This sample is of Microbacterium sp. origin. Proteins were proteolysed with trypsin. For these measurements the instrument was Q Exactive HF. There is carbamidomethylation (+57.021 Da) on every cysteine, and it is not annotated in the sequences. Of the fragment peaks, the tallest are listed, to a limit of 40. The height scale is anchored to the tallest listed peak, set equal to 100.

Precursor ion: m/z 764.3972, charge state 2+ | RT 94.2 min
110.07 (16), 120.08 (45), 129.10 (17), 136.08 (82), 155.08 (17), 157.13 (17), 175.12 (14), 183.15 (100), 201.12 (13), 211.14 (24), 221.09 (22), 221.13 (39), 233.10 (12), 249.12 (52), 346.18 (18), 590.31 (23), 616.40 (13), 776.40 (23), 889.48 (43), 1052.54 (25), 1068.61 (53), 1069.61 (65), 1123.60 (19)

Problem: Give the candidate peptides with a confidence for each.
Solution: YGLAAYIWTNDLK
Match confidence: 99%

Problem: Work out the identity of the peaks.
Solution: {"y1-H2O": 129.10, "Imm-Y": 136.08, "b2": 221.09, "y5": 590.31, "y6": 776.40, "y7": 889.48, "y8": 1052.54}

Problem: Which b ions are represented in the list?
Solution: b2.